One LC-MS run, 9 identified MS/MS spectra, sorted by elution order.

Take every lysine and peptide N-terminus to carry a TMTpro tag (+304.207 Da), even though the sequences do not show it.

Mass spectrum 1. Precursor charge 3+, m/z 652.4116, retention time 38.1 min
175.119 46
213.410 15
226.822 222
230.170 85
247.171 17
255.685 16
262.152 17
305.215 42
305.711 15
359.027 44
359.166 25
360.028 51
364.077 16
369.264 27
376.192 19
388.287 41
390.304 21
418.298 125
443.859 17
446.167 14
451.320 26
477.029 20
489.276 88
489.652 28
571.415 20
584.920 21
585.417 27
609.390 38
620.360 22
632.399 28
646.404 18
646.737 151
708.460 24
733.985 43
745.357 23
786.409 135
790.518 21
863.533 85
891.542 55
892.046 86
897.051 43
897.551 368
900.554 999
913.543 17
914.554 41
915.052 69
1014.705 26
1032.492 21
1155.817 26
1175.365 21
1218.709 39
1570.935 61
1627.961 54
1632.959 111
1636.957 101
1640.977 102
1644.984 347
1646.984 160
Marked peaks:
* 175.119 = y1
* 262.152 = y2
* 305.215 = cleaved tag
* 359.166 = y3-NH3
* 369.264 = b1(2+)
* 376.192 = y3
* 489.276 = y4
* 585.417 = b2(2+)
* 646.404 = p-H2O(3+)
* 646.737 = p-NH3(3+)
* 733.985 = b5(2+)
* 786.409 = y7
* 790.518 = b6(2+)
* 1218.709 = y8
First choice: KKPAEINSR
Estimated probability: 90%
Modified residues: only the fixed ones
Calculated monoisotopic mass: 1954.2145 Da
Bond coverage: 6 of 8
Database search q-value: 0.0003

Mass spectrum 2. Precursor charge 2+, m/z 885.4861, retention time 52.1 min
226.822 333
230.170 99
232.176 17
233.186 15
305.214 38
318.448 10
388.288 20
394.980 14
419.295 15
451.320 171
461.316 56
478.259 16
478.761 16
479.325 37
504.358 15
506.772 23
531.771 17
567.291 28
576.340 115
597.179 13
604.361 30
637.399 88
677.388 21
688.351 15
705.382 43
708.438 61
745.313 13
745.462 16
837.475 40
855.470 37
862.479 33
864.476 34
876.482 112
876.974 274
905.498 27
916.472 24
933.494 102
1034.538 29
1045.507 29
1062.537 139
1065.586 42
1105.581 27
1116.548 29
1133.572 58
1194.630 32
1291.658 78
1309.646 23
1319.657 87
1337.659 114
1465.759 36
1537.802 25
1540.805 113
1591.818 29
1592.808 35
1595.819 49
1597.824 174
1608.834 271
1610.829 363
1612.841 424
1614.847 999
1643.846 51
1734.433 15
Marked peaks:
* 305.214 = cleaved tag
* 451.320 = y1
* 461.316 = b1
* 531.771 = b6(2+)
* 567.291 = b7(2+)
* 576.340 = b2
* 637.399 = y2
* 677.388 = a3
* 688.351 = b3-NH3
* 705.382 = b3
* 708.438 = y3
* 837.475 = y4
* 876.482 = p-H2O(2+)
* 876.974 = p-NH3(2+)
* 905.498 = a5
* 916.472 = b5-NH3
* 933.494 = b5
* 1034.538 = a6
* 1045.507 = b6-NH3
* 1062.537 = b6
* 1065.586 = y6
* 1105.581 = a7
* 1116.548 = b7-NH3
* 1133.572 = b7
* 1194.630 = y7
* 1291.658 = y8-H2O
* 1309.646 = y8
* 1319.657 = b8
First choice: RDEVEEAWK
Estimated probability: 99%
Modified residues: only the fixed ones
Calculated monoisotopic mass: 1768.9605 Da
Bond coverage: 7 of 8
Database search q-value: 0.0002

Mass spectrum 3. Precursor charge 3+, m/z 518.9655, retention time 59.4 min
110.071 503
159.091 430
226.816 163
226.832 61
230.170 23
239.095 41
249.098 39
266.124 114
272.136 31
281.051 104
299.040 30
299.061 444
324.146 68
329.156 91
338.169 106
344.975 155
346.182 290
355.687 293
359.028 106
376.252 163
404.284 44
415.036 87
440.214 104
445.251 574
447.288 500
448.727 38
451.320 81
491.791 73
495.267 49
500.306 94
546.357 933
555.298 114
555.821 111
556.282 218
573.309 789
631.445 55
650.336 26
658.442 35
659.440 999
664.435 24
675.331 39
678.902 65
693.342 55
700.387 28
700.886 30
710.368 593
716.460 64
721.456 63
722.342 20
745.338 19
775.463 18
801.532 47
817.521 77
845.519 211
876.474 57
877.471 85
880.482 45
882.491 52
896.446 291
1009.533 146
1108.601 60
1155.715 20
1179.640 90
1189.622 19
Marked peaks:
* 110.071 = imm H
* 159.091 = imm W
* 266.124 = int(HQ)
* 272.136 = y3-NH3
* 324.146 = int(WH)
* 329.156 = y4-NH3
* 346.182 = y4
* 355.687 = y7(2+)
* 376.252 = b1
* 440.214 = y8-NH3(2+)
* 445.251 = y5
* 447.288 = b2
* 448.727 = y8(2+)
* 491.791 = b6(2+)
* 546.357 = b3
* 555.821 = b7(2+)
* 556.282 = y6-NH3
* 573.309 = y6
* 631.445 = a4
* 659.440 = b4
* 693.342 = y7-NH3
* 710.368 = y7
* 817.521 = a5
* 845.519 = b5
* 896.446 = y8
* 1009.533 = y9
* 1108.601 = y10
* 1179.640 = y11
First choice: AAVLWHQVGGGR
Estimated probability: 99%
Modified residues: only the fixed ones
Calculated monoisotopic mass: 1553.8751 Da
Bond coverage: 8 of 11
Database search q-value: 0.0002

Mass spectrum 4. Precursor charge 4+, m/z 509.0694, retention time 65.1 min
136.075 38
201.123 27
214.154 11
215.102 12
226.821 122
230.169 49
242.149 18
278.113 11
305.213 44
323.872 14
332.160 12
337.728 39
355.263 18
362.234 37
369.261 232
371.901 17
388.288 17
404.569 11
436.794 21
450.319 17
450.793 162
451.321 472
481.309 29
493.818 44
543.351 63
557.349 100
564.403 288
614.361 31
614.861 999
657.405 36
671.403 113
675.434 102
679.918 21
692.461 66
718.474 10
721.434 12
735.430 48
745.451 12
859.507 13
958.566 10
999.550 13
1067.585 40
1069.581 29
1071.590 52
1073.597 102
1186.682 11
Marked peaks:
* 136.075 = imm Y
* 214.154 = int(IQ-CO)
* 215.102 = int(VD)
* 242.149 = int(IQ)
* 278.113 = int(YN)
* 305.213 = cleaved tag
* 369.261 = b1(2+)
* 450.793 = b2(2+)
* 451.321 = y1
* 557.349 = b4(2+)
* 564.403 = y2
* 614.861 = b5(2+)
* 671.403 = b6(2+)
* 675.434 = y3-NH3
* 692.461 = y3
* 735.430 = b7(2+)
First choice: KYNVDIQIK
Estimated probability: 99%
Modified residues: only the fixed ones
Calculated monoisotopic mass: 2032.2502 Da
Bond coverage: 7 of 8
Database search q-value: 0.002

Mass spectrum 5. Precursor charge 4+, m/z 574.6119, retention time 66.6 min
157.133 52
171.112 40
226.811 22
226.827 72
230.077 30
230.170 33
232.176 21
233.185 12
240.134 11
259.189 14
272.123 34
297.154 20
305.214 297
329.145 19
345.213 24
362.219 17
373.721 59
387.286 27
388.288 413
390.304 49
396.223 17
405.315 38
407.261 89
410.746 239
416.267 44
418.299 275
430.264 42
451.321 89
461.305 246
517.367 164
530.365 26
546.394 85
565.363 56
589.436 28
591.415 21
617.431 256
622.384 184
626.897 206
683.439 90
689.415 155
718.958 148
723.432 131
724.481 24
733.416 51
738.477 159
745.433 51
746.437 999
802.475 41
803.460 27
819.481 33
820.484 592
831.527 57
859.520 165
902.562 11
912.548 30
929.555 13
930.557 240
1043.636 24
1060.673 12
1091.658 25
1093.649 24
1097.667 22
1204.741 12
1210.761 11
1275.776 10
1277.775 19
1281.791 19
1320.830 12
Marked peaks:
* 171.112 = int(GI)
* 230.077 = int(GDG)
* 272.123 = int(VGD)
* 305.214 = cleaved tag
* 329.145 = int(VGDG)
* 362.219 = y4(2+)
* 390.304 = a1
* 410.746 = y5(2+)
* 418.299 = b1
* 451.321 = y1
* 517.367 = b2
* 530.365 = int(KP)
* 546.394 = a3
* 565.363 = y2
* 617.431 = int(AIK)
* 622.384 = y3
* 626.897 = y6(2+)
* 683.439 = y7(2+)
* 689.415 = b4
* 718.958 = y8(2+)
* 723.432 = y4
* 738.477 = b9(2+)
* 746.437 = b5
* 802.475 = y5-H2O
* 803.460 = y5-NH3
* 820.484 = y5
* 831.527 = a6
* 859.520 = b6
* 902.562 = a7
* 912.548 = b7-H2O
* 930.557 = b7
* 1043.636 = b8
First choice: IVGDGIAIKPTGNK
Estimated probability: 99%
Modified residues: only the fixed ones
Calculated monoisotopic mass: 2294.4144 Da
Bond coverage: 12 of 13
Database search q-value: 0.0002

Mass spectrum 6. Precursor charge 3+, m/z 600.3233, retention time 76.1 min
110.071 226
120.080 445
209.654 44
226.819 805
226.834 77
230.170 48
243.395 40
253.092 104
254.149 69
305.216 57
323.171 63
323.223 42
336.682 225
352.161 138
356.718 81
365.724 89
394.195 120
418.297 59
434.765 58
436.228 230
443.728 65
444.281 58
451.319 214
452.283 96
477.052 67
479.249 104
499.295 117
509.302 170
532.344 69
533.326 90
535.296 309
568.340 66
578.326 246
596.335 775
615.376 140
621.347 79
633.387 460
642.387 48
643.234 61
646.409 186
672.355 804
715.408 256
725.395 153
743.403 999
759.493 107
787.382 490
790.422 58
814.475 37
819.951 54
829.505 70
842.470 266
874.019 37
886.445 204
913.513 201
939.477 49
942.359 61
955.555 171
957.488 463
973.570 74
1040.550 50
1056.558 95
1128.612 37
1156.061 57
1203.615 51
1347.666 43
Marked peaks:
* 110.071 = imm H
* 120.080 = imm F
* 253.092 = int(DH)
* 336.682 = y5(2+)
* 352.161 = int(VDH)
* 394.195 = y6(2+)
* 436.228 = y3
* 443.728 = y7(2+)
* 452.283 = b1
* 479.249 = y8(2+)
* 509.302 = b2
* 535.296 = y4
* 568.340 = a3
* 578.326 = b3-H2O
* 596.335 = b3
* 672.355 = y5
* 715.408 = a4
* 725.395 = b4-H2O
* 743.403 = b4
* 787.382 = y6
* 814.475 = a5
* 842.470 = b5
* 886.445 = y7
* 913.513 = b6
* 939.477 = y8-H2O
* 957.488 = y8
* 1056.558 = y9
* 1203.615 = y10
* 1347.666 = y12
First choice: FGSFVAVDHVNFR
Estimated probability: 99%
Modified residues: only the fixed ones
Calculated monoisotopic mass: 1797.9487 Da
Bond coverage: 10 of 12
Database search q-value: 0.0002

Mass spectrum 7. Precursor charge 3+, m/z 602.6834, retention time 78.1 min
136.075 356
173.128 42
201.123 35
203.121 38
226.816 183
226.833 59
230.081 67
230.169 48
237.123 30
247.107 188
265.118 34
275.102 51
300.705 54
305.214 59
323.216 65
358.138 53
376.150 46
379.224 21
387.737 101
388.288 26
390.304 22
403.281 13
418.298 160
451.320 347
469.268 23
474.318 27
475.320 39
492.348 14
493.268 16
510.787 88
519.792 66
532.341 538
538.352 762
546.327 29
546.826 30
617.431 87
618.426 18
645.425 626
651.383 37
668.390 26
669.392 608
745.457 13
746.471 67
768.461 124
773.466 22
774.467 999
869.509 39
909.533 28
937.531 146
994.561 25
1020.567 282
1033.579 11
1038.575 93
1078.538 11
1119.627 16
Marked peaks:
* 136.075 = imm Y
* 173.128 = int(TV-CO)
* 201.123 = int(TV)
* 237.123 = int(YT-CO)
* 247.107 = int(YT-H2O)
* 265.118 = int(YT)
* 305.214 = cleaved tag
* 390.304 = a1
* 418.298 = b1
* 451.320 = y1
* 532.341 = b2
* 538.352 = y2
* 617.431 = a3
* 645.425 = b3
* 651.383 = y3-H2O
* 669.392 = y3
* 746.471 = a4
* 768.461 = y4
* 774.467 = b4
* 869.509 = y5
* 909.533 = a5
* 937.531 = b5
* 1020.567 = b6-H2O
* 1038.575 = b6
* 1119.627 = b7-H2O
First choice: LNLEYTVMSK
Estimated probability: 99%
Modified residues: only the fixed ones
Calculated monoisotopic mass: 1805.0254 Da
Bond coverage: 9 of 9
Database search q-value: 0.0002

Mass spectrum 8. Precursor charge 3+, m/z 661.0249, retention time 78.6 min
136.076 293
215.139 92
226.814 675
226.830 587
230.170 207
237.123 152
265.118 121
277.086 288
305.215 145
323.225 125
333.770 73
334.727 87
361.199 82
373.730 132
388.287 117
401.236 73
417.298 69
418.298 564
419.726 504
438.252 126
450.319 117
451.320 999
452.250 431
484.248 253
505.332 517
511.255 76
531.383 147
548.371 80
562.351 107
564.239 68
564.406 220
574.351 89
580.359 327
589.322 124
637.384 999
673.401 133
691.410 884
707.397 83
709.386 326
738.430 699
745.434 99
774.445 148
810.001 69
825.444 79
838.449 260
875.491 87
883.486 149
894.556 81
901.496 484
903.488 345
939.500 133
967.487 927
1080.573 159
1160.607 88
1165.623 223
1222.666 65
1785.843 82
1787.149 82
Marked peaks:
* 136.076 = imm Y
* 237.123 = int(YT-CO)
* 265.118 = int(YT)
* 277.086 = int(M[Oxidation]E)
* 305.215 = cleaved tag
* 418.298 = b1
* 451.320 = y1
* 505.332 = b2
* 562.351 = y2-H2O
* 580.359 = y2
* 637.384 = y3
* 673.401 = b3-H2O
* 691.410 = b3
* 738.430 = y4
* 774.445 = b4-CH4SO
* 838.449 = b4
* 883.486 = y5-H2O
* 901.496 = y5
* 903.488 = b5-CH4SO
* 967.487 = b5
* 1080.573 = b6
First choice: ISWM[Oxidation]EIYTGEK
Estimated probability: 99%
Modified residues: oxidation on M4
Calculated monoisotopic mass: 1980.0523 Da
Bond coverage: 10 of 10
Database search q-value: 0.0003

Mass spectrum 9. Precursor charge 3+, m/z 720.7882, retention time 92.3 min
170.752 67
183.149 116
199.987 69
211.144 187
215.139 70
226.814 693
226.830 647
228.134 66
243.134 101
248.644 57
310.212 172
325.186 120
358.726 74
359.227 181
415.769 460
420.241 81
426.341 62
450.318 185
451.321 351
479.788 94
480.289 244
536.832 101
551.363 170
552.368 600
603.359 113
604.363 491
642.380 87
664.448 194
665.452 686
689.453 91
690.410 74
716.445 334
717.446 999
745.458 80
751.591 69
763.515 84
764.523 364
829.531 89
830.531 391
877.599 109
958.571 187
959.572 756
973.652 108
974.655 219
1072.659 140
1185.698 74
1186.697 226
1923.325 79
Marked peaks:
* 183.149 = int(PL-CO)
* 211.144 = int(PL)
* 215.139 = int(IT)
* 228.134 = int(IN)
* 243.134 = int(IE)
* 310.212 = int(PLV)
* 325.186 = int(INP)
* 420.241 = b1
* 451.321 = y1
* 552.368 = y2
* 604.363 = b3
* 665.452 = y3
* 689.453 = a4
* 717.446 = b4
* 764.523 = y4
* 830.531 = b5
* 877.599 = y5
* 959.572 = b6
* 974.655 = y6
* 1072.659 = b7
* 1186.697 = b8
First choice: DLALIEINPLVITK
Estimated probability: 99%
Modified residues: only the fixed ones
Calculated monoisotopic mass: 2159.3426 Da
Bond coverage: 12 of 13
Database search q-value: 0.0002

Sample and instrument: Digestion enzyme: trypsin. Acquisition was done on Orbitrap Fusion Lumos.